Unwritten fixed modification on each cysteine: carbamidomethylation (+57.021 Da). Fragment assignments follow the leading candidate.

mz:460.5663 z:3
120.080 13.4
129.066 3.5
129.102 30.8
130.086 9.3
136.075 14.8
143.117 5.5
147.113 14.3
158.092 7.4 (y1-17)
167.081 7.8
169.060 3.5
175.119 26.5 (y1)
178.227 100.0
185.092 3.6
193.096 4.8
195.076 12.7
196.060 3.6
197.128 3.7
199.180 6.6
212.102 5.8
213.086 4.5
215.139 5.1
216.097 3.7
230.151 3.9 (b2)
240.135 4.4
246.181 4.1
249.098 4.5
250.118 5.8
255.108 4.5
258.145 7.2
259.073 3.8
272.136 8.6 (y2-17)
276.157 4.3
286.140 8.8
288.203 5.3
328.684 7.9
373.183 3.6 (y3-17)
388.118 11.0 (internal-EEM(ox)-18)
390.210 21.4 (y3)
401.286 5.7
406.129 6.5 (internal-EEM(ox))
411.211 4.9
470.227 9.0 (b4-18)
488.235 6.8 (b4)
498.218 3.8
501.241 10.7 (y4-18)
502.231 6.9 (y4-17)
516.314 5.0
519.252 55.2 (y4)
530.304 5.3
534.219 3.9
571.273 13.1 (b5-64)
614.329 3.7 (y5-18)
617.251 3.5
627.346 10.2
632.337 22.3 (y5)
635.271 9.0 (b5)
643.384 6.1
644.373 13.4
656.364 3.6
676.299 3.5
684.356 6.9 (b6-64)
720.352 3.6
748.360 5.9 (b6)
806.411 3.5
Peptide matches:
1. TKEEM(ox)LLETNR 99%
Formula: C56H98N16O22S
Calculated monoisotopic mass: 1378.6762 Da
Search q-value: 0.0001
Observed mass: 1378.677 Da

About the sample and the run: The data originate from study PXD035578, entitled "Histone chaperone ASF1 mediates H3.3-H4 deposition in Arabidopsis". This sample is of Arabidopsis thaliana origin. The sample: strain: Col-0; method: IP-MS, 140 min gradient, Orbitrap. Digest: trypsin. Peptide fragmentation: HCD.